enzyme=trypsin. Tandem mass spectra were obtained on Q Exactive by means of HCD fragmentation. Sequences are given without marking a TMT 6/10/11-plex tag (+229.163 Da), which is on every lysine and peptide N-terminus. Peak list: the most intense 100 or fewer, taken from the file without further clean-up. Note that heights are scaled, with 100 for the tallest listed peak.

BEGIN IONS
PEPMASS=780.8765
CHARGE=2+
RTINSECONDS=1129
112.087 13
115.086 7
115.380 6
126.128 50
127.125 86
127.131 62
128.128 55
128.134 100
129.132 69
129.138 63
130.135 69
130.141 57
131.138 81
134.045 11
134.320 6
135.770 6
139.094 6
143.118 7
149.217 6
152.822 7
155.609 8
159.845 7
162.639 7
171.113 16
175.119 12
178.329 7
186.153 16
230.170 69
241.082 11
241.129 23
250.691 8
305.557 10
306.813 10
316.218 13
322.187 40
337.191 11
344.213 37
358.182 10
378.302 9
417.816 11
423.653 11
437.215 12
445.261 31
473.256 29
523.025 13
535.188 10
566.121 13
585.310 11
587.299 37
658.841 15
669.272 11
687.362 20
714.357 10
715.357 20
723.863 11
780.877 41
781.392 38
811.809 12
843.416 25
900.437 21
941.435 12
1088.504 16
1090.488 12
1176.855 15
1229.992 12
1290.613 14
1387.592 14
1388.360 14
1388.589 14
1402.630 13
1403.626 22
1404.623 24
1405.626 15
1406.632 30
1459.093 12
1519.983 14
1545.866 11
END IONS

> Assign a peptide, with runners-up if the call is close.
1. NENQQGLREED [near certain]

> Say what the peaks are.
112.087 immonium R-17, 126.128 reporter ion, 127.125 reporter ion, 127.131 reporter ion, 128.128 reporter ion, 128.134 reporter ion, 129.132 reporter ion, 129.138 reporter ion, 130.135 reporter ion, 130.141 reporter ion, 131.138 reporter ion, 134.045 y1, 230.170 cleaved tag, 316.218 a1, 344.213 b1, 445.261 a2, 473.256 b2, 585.310 b8^2+, 587.299 b3, 687.362 a4, 714.357 b10^2+, 715.357 b4, 780.877 p^2+, 843.416 b5, 900.437 b6, 1088.504 y9

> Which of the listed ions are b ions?
b1, b2, b3, b4, b5, b6, b8 and b10.

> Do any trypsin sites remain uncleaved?
Yes; the enzyme missed 1, after R8.

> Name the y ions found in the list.
y1 and y9.

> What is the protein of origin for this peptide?
Provicilin (P02855, Pisum sativum), residues 139 to 149; it is shared, with other genes numbering 4.